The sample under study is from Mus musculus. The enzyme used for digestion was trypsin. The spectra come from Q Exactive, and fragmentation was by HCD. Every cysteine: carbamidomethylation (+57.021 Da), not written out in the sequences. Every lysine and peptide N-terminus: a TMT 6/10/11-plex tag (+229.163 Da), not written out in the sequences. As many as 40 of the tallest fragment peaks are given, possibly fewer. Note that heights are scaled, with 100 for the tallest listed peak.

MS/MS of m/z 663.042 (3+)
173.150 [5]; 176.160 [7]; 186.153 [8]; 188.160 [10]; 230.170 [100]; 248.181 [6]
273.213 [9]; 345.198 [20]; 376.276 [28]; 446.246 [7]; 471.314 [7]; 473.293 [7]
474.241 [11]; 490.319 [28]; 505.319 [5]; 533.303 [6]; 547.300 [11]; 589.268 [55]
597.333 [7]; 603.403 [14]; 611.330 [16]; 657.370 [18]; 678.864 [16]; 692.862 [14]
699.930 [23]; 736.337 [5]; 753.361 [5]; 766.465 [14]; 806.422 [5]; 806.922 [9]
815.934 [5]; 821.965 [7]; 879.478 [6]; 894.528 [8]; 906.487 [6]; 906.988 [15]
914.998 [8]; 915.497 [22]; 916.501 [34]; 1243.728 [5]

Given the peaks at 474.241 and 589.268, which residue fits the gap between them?
For a gap of 115.027, the match is aspartate (D), with residue mass 115.027.

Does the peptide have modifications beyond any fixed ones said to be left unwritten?
No, none.

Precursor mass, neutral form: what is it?
From (m/z − 1.00728) × 3 we get 1986.104 Da.

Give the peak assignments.
* 230.170 = tag ion
* 589.268 = b3
* 490.319 = y2
* 376.276 = y1
* 699.930 = y7^2
* 345.198 = b1
* 657.370 = precursor-NH3^3
* 611.330 = b6^2
* 603.403 = y3
* 692.862 = b7^2
* 766.465 = y4
* 474.241 = b2
* 547.300 = b5^2
* 806.922 = b9^2+i
* 894.528 = y5
* 446.246 = a2
* 821.965 = y9^2
* 473.293 = y2-NH3
* 736.337 = b4
* 806.422 = b9^2

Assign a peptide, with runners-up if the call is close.
DEDFKQYINK
Estimated confidence: 99%
Other candidates: -